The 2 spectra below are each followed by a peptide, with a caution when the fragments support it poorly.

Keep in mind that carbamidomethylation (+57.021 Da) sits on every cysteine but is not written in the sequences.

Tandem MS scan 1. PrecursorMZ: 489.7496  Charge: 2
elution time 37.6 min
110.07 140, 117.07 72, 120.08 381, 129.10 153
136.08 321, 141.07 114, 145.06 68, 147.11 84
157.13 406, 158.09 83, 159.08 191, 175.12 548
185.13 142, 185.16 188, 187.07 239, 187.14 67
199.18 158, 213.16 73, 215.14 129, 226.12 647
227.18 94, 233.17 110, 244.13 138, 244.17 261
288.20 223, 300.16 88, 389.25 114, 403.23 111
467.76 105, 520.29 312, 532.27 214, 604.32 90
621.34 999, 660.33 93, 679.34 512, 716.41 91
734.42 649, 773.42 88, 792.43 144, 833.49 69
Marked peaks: 175.12 is y1 +R, 403.23 is y3 +LD, 532.27 is y4 +E, 679.34 is y5 +F, 792.43 is y6 +I, 187.07 is b2 +GE, 300.16 is b3 +I, 158.09 is y1-NH3, 159.08 is a2, 120.08 is F immonium
First choice: GEIFELDR (99%)
Mods: none
Backbone bonds with an ion: 5 of 7
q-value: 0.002
Protein's organism: Arabidopsis thaliana
Stretches of unproven order: G1-E2, L6-D7

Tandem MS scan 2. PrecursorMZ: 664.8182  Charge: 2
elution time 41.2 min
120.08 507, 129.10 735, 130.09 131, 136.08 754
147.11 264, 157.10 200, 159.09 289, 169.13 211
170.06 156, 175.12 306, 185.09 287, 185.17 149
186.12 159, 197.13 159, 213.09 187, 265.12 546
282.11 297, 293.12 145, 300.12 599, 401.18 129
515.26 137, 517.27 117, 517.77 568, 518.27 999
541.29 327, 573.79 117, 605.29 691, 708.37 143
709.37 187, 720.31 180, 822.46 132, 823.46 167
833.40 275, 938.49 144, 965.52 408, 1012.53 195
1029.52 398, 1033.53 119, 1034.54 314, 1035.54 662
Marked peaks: 175.12 is y1 +R, 605.29 is y4 +PM[Oxidation]W, 720.31 is y5 +D, 833.40 is y6 +L, 1029.52 is y8 +PV, 185.09 is b2 +PS, 300.12 is b3 +D, 541.29 is y4-CH4SO, 965.52 is y8-CH4SO, 282.11 is b3-H2O, 157.10 is a2, 159.09 is W immonium
First choice: PSDPVLDPM[Oxidation]WR (70%); else PSDPVLDPMW[Oxidation]R (25%)
These differ only in where the modification sits.
Protein's organism: Arabidopsis thaliana

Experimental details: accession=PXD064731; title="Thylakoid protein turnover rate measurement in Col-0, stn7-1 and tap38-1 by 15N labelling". The biological material was derived from Arabidopsis thaliana. Proteolysis: trypsin. Instrument: Orbitrap Exploris 240; fragmentation: HCD.